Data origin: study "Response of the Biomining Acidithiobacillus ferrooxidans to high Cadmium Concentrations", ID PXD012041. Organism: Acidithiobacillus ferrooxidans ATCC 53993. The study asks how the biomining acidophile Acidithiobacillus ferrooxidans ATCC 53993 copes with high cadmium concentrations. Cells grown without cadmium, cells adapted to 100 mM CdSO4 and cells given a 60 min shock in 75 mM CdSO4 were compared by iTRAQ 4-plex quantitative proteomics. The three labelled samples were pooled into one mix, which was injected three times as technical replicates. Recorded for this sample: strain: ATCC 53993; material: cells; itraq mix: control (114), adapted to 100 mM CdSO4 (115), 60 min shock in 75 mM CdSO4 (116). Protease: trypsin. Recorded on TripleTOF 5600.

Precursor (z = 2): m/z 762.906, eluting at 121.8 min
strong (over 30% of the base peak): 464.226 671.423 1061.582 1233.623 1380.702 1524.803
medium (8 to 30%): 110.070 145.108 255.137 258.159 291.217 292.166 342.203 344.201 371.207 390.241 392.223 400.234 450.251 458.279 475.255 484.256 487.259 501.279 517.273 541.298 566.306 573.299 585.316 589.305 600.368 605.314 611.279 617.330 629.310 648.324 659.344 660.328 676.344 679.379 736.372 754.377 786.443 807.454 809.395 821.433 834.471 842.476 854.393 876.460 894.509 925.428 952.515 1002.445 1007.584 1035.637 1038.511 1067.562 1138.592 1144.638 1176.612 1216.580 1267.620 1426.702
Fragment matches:
* 671.423 = y6+
* 786.443 = y7+ +D
* 1061.582 = y9+ +FQ
* 1176.612 = y10+ +D
* 1233.623 = y11+ +G
* 617.330 = y11++
* 464.226 = b3+ +(itraq4)-FGD
* 854.393 = b6+ +FQD
* 925.428 = b7+ +A
* 1038.511 = b8+ +L
* 1216.580 = y11-NH3+
* 754.377 = p-NH3++
* 1524.803 = p+
Interpretation: (itraq4)-FGDFQDALQLAR
Est. probability: 0.99
Modifications: an iTRAQ 4-plex tag on the N-terminus; Bonds covered: 7 of 11; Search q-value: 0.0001; Source protein: Tetratricopeptide repeat protein (DN052_10125, A0A2W1K2X4); Residues: 80-91; Precursor neutral mass: 1523.797 Da; Residues the ladder does not order: F4-Q5, Q9-R12